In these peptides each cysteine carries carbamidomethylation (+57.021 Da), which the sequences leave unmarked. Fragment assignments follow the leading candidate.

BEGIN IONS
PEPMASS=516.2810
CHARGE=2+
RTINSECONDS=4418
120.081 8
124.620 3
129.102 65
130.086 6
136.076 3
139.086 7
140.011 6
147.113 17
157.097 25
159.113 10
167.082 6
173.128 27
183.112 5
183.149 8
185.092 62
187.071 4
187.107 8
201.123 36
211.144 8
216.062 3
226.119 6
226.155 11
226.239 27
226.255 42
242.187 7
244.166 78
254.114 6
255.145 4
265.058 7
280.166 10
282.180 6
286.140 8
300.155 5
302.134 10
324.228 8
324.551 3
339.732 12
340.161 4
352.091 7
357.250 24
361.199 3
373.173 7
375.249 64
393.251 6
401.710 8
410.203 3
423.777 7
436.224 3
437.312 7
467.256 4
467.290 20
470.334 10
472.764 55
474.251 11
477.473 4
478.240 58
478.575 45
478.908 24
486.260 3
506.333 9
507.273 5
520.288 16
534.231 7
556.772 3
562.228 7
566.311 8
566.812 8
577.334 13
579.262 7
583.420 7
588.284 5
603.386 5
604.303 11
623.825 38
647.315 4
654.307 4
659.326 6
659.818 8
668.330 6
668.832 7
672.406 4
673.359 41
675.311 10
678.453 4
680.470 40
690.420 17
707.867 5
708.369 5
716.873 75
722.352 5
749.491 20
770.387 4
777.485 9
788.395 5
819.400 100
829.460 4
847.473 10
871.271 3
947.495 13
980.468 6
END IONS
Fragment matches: y1-H2O = 129.102 | y1-NH3 = 130.086 | y1 = 147.113 | a2 = 157.097 | b2-H2O = 167.082 | b2 = 185.092 | y2-H2O = 226.155 | y2 = 244.166 | b3-H3PO4 = 254.114 | int PLL = 324.228 | b3 = 352.091 | y3 = 357.250 | y7-H3PO4 2+ = 375.249 | y8-H3PO4 2+ = 423.777 | int PLLL = 437.312 | parent-H3PO4 2+ = 467.290 | y4 = 470.334 | y8 2+ = 472.764 | parent-H2O 2+ = 507.273 | a5 = 534.231 | b5 = 562.228 | b6-H3PO4 = 577.334 | y5 = 583.420 | int PS(ph)PLL = 588.284 | a6 = 647.315 | b6 = 675.311 | y6 = 680.470 | b7-H3PO4 = 690.420 | y7-H3PO4 = 749.491 | b7-H2O = 770.387 | b7 = 788.395 | y7-H2O = 829.460 | y7 = 847.473
Candidates, best first:
1) SPS(ph)PLLLPK (very strong)
Modifications: phosphorylation on S3 | Monoisotopic mass: 1030.5464 Da | Backbone bonds with an ion: 8 of 8 | Taxon: Arabidopsis thaliana | Observed mass: 1030.547 Da | Order taken from the database: none

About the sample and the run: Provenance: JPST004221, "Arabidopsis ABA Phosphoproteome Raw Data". Source organism: Arabidopsis thaliana. Experimental condition: strain: Col-0; genotype: wild type; material: shoot; treatment: abscisic acid (ABA); dose: 50 µM; time: 90 min; extract: phosphopeptide enrichment (HAMMOC). The protein sample was treated with trypsin for digestion. The measurements used Q Exactive as the mass spectrometer and HCD for fragmentation.